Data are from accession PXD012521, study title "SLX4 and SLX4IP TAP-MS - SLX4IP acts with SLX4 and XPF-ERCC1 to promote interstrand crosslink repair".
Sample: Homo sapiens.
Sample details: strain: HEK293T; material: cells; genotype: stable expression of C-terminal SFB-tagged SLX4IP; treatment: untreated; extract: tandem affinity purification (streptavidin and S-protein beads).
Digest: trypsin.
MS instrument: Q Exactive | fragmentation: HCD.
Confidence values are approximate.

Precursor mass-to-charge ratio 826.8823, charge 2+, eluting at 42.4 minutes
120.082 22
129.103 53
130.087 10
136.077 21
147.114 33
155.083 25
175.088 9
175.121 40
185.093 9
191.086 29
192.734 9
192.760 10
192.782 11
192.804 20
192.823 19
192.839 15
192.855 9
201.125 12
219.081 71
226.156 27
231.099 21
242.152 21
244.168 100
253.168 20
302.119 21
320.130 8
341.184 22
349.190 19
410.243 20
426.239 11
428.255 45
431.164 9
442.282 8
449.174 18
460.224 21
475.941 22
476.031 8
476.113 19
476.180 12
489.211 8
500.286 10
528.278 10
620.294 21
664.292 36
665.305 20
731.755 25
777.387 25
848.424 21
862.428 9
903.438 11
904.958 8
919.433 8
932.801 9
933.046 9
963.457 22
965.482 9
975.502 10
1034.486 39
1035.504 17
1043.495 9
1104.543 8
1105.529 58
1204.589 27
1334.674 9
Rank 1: M[+15.9949]ATEVAADALGEEW[+15.9949]K (probable)
Modified residues: oxidation on M1 and oxidation on W14
Calculated mass: 1651.7400 Da
Intensity explained: 43%
Cleavages seen: 11 of 14
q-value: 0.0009
From protein: Small ribosomal subunit protein eS6 (RPS6, P62753)
Species: Homo sapiens
Observed mass: 1651.750 Da
Assigned peaks:
120.082 22 none
129.103 53 y1-H2O
130.087 10 y1-NH3
136.077 21 none
147.114 33 y1
155.083 25 b2-CH4SO
175.088 9 none
175.121 40 none
185.093 9 none
191.086 29 a2
192.734 9 none
192.760 10 none
192.782 11 none
192.804 20 none
192.823 19 none
192.839 15 none
192.855 9 none
201.125 12 none
219.081 71 b2
226.156 27 none
231.099 21 none
242.152 21 int(VAA)
244.168 100 none
253.168 20 none
302.119 21 b3-H2O
320.130 8 b3
341.184 22 none
349.190 19 y2
410.243 20 none
426.239 11 none
428.255 45 none
431.164 9 b4-H2O
442.282 8 none
449.174 18 b4
460.224 21 y3-H2O
475.941 22 none
476.031 8 none
476.113 19 none
476.180 12 none
489.211 8 none
500.286 10 none
528.278 10 none
620.294 21 none
664.292 36 y5
665.305 20 none
731.755 25 none
777.387 25 y6
848.424 21 y7
862.428 9 none
903.438 11 none
904.958 8 none
919.433 8 none
932.801 9 none
933.046 9 none
963.457 22 y8
965.482 9 none
975.502 10 none
1034.486 39 y9
1035.504 17 none
1043.495 9 none
1104.543 8 none
1105.529 58 y10
1204.589 27 y11
1334.674 9 none